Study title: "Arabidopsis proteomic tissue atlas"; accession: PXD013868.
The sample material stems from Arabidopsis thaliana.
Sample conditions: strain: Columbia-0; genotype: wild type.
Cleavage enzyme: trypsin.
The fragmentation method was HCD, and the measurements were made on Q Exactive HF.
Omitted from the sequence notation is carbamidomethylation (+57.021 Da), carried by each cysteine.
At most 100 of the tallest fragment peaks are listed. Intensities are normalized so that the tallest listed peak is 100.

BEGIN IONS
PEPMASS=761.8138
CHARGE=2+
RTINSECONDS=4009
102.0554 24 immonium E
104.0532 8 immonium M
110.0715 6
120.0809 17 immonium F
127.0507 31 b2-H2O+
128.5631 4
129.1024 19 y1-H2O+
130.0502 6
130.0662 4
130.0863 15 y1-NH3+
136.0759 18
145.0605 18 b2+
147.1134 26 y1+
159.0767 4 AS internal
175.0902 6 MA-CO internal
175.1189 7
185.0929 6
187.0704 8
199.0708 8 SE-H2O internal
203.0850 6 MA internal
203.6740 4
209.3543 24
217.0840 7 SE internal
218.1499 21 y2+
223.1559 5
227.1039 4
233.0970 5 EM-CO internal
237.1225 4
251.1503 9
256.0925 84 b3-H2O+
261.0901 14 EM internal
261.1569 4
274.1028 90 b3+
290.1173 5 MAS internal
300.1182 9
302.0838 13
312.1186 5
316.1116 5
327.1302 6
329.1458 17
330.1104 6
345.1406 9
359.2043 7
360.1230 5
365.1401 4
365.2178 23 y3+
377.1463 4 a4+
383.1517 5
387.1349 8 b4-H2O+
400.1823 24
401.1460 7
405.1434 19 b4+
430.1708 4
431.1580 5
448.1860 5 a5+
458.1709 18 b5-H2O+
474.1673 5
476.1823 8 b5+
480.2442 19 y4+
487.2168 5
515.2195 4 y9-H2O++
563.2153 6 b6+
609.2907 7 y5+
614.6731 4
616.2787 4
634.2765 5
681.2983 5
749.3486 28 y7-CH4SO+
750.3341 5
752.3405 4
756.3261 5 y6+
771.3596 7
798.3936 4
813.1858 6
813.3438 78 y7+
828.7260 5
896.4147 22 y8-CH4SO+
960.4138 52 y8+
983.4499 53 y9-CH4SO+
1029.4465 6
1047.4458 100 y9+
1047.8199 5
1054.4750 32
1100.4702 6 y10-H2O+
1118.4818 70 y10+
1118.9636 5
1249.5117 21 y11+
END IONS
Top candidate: GSEMASFGM[Oxidation]EDFAK [0.99]
PTMs: oxidation on M9; Elemental formula: C64H95N15O24S2; Monoisotopic mass: 1521.6116 Da; Share of listed intensity explained: 73%; Bonds covered: 12 of 13; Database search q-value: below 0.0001; Measured neutral mass: 1521.613 Da; Order not fixed by the main ion series: G1-S2